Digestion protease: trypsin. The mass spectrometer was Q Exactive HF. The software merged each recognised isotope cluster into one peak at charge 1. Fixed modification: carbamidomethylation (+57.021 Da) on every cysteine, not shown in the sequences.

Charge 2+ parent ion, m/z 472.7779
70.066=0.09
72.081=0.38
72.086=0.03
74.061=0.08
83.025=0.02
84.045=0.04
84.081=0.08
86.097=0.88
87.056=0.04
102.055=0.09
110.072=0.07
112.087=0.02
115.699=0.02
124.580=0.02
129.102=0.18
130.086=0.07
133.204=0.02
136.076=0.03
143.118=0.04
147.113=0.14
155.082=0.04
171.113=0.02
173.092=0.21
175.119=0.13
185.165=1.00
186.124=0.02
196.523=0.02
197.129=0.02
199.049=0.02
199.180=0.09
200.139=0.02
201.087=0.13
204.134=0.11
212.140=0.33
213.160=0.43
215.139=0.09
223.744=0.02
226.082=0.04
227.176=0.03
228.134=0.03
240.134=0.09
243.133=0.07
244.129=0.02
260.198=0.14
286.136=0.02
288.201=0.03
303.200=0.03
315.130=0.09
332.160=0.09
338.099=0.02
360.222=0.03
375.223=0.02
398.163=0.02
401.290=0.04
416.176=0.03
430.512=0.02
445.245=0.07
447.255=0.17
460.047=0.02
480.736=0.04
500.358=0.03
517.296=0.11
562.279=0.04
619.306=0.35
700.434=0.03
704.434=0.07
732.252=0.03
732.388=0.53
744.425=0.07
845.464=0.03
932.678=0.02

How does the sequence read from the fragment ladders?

Precursor m/z 472.7779 at 2+ works out to 943.541 Da neutral mass.

From the C-terminus, the y series, with water plus one proton (19.018) as its origin:
y1 147.113: +128.095 = K
y2 204.134: +57.021 = G
y3 303.200: +99.066 = V
y4 360.222: +57.022 = G
y5 447.255: +87.033 = S
y6 562.279: +115.024 = D
y7 619.306: +57.027 = G
y8 732.388: +113.082 = L/I
y9 845.464: +113.076 = L/I
Remaining mass between the last y ion and MH+: 99.08 = V

Matched to VLIGDSGVGK, 943.534 Da calc. The masses do not tell L from I, so that choice is not read from the ladders.

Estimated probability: 90%
Assignments: y1 147.11, y2 204.13, y3 303.20, y4 360.22, y5 447.26, y6 562.28, y7 619.31, y8 732.39, y9 845.46, b2 213.16, y1-H2O 129.10, y1-NH3 130.09, y2-H2O 186.12, a2 185.17, internal-IG-CO 143.12, internal-IG 171.11, internal-LI-CO 199.18, internal-LI 227.18, internal-SGV 244.13, immonium V 72.08, immonium K-NH3 84.08, immonium L/I 86.10